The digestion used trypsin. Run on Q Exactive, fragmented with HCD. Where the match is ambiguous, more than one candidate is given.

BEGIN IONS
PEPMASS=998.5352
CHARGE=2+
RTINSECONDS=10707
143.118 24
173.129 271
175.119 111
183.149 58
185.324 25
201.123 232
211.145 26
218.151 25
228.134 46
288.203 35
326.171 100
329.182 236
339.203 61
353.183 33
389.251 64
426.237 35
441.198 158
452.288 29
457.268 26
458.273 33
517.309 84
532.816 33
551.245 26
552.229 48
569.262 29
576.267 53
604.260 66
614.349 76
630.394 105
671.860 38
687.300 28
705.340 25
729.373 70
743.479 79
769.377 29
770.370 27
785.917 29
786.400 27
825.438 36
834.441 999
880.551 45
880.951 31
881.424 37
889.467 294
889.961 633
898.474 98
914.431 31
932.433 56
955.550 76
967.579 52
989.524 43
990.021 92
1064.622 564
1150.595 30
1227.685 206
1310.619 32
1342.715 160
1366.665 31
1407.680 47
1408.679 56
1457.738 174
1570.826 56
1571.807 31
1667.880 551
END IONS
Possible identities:
1) TVQPIDDYPSHLLQTLR (probable, 90%)
Theoretical neutral mass: 1995.0425 Da | Mass error: +6.7 ppm | Explained intensity: 87% | Backbone bonds with an ion: 13 of 16 | Measured neutral mass: 1995.056 Da | Order taken from the database: T1-V2, P9-H11
Peaks accounted for:
173.129  a2+
175.119  y1+
183.149  int(PI-CO)
201.123  b2+
211.145  int(PI)
228.134  int(VQ)
288.203  y2+
326.171  int(PID)
329.182  b3+
339.203  int(QPI)
389.251  y3+
426.237  b4+
441.198  int(PIDD)
517.309  y4+
532.816  y9++
604.260  int(PIDDY)
614.349  y10++
630.394  y5+
671.860  y11++
729.373  y12++
743.479  y6+
769.377  b7+
785.917  y13++
825.438  y14-H2O++
834.441  y14++
889.467  y15-H2O++
889.961  y15-NH3++
898.474  y15++
914.431  b8-H2O+
932.433  b8+
989.524  precursor-H2O++
990.021  precursor-NH3++
1064.622  y9+
1227.685  y10+
1342.715  y11+
1366.665  b12+
1457.738  y12+
1570.826  y13+
1667.880  y14+